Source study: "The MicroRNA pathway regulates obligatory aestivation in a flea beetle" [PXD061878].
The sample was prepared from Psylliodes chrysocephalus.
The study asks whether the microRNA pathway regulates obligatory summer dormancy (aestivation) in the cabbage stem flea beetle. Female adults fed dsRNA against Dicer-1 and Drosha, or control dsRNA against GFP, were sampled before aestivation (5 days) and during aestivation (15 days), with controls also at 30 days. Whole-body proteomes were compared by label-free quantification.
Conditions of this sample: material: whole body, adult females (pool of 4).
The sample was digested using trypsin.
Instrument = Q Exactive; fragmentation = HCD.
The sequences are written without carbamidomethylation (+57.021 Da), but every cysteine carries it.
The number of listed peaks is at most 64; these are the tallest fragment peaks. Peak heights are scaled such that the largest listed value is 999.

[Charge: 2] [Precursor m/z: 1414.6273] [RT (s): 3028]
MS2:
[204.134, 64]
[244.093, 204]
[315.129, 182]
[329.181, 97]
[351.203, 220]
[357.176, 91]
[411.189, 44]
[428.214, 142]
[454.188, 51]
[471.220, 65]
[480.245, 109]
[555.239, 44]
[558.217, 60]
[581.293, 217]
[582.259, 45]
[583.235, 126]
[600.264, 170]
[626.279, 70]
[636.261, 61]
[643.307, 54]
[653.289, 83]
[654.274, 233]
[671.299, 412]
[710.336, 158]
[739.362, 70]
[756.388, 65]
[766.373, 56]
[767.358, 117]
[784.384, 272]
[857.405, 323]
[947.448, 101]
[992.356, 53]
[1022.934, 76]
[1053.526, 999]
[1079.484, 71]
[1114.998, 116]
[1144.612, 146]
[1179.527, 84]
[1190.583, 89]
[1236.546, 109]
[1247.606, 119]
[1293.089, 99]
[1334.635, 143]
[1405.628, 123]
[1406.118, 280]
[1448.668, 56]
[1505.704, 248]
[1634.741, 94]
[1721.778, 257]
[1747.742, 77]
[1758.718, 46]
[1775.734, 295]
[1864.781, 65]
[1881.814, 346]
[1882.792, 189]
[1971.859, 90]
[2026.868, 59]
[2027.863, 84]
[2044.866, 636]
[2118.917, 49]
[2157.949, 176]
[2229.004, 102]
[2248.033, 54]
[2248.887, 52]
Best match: AGDINEAIYCSEGNSGHPVFETEFGK (confidence 99%)
Modifications: only the fixed ones
Elemental formula: C122H178N32O44S
Theoretical neutral mass: 2827.2395 Da
Matched intensity: 91%
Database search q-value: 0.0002
From protein: Beta-ureidopropionase (PSYICH_LOCUS4799, A0A9P0G6J3)
Location: 203-228
Precursor neutral mass: 2827.240 Da
Order taken from the database: A1-D3, P18-V19, G25-K26
Annotated peaks: 204.134 -> y2 | 351.203 -> y3 | 480.245 -> y4 | 581.293 -> y5 | 710.336 -> y6 | 857.405 -> y7 | 1053.526 -> y9 | 1190.583 -> y10 | 1247.606 -> y11 | 1334.635 -> y12 | 1448.668 -> y13 | 1505.704 -> y14 | 1634.741 -> y15 | 1721.778 -> y16 | 1881.814 -> y17 | 2044.866 -> y18 | 1022.934 -> y18²⁺ | 2157.949 -> y19 | 1079.484 -> y19²⁺ | 2229.004 -> y20 | 1114.998 -> y20²⁺ | 1179.527 -> y21²⁺ | 1236.546 -> y22²⁺ | 1293.089 -> y23²⁺ | 244.093 -> b3 | 357.176 -> b4 | 471.220 -> b5 | 600.264 -> b6 | 671.299 -> b7 | 784.384 -> b8 | 947.448 -> b9 | 1775.734 -> b17 | 1971.859 -> b19 | 2118.917 -> b20 | 1864.781 -> y17-NH3 | 2026.868 -> y18-H2O | 2027.863 -> y18-NH3 | 454.188 -> b5-NH3 | 583.235 -> b6-NH3 | 653.289 -> b7-H2O | 654.274 -> b7-NH3 | 766.373 -> b8-H2O | 767.358 -> b8-NH3 | 1758.718 -> b17-NH3 | 329.181 -> a4 | 643.307 -> a7 | 756.388 -> a8 | 1747.742 -> a17 | 1405.628 -> parent-H2O²⁺ | 1406.118 -> parent-NH3²⁺ | 315.129 -> int NEA | 428.214 -> int INEA